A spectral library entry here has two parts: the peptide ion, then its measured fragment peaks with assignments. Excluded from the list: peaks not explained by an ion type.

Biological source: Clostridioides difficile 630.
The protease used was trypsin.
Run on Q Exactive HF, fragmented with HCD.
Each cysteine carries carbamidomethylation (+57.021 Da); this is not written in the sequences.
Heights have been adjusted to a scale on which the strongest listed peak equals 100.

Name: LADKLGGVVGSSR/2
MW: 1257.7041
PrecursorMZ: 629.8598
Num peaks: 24
157.134 5 a2
175.119 2 y1
185.129 8 b2
242.187 6 internal KL
244.130 22 internal DK
300.157 6 b3
315.168 2 internal ADK
357.216 2 internal DKL
406.205 9 y4
410.244 2 b4-H2O
428.248 10 b4
480.289 9 y10++
505.273 7 y5
523.328 8 b5-H2O
537.799 6 y11++
541.337 16 b5
573.317 6 y12++
598.358 2 b6
604.341 5 y6
661.365 17 y7
718.385 100 y8
831.469 56 y9
959.559 5 y10
1074.593 7 y11
Assignment confidence: high, 99%

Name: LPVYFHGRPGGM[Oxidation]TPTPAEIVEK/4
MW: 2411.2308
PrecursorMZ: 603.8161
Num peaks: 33
110.072 10 Imm-H
120.081 12 Imm-F
129.103 21 y1-H2O
130.086 15 y1-NH3
136.076 21 Imm-Y
141.102 10 internal PA-CO
147.113 25 y1
169.097 11 internal PA
169.134 37 internal PV-CO
183.150 19 a2
197.129 36 internal PV
211.144 15 b2
258.145 18 y2-H2O
276.155 15 y2
298.141 30 internal PAE
310.214 8 b3
360.192 18 internal PVY
375.226 19 y3
393.224 47 y7++
411.226 28 internal PAEI
488.307 17 y4
507.262 5 internal PVYF
510.292 10 internal PAEIV
617.353 18 y5
639.335 9 internal PAEIVE
664.831 15 b12++
665.333 16 b12++ isotope
688.388 24 y6
715.358 25 b13++
767.053 6 y21+++
785.442 100 y7
896.956 9 y17++
983.540 14 y9
Assignment confidence: high, 98%

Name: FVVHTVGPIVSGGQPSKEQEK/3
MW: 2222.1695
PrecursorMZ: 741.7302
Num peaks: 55
101.072 7 Imm-Q
110.072 28 Imm-H
120.081 21 Imm-F
129.103 15 y1-H2O
130.087 8 y1-NH3
145.061 8 internal SG
147.113 11 y1
155.082 8 internal GP
186.088 5 internal GQ
202.083 5 internal SGG
219.149 26 a2
237.135 11 internal VH
239.115 7 internal HT
247.145 25 b2
258.145 8 y2-H2O
268.165 6 internal GPI
313.188 10 internal PSK
330.141 7 internal SGGQ
338.185 8 internal VHT
404.214 6 y3
419.236 15 b8++
423.223 30 y7++
455.276 6 a4
475.777 6 b9++
483.273 11 b4
533.258 11 y4
544.272 6 y10++
566.310 6 b5-H2O
570.289 5 internal PSKEQ
584.321 14 b5
587.788 14 y11++
637.318 7 y12++
661.349 9 y5
665.380 17 b6-H2O
683.392 14 b6
699.328 10 internal PSKEQE
722.393 6 b7-H2O
748.383 10 y6
770.904 19 y15++
820.443 8 y16++
827.426 6 y7-H2O
828.419 7 y7-NH3
845.437 100 y7
870.966 10 y17++
871.464 12 y17++ isotope
922.550 6 a9
939.496 8 y18++
950.548 37 b9
956.478 7 y8-NH3
1030.516 10 y9
1049.613 13 b10
1087.536 22 y10
1157.545 7 y11-NH3
1174.573 43 y11
1273.647 12 y12
Assignment confidence: high, 99%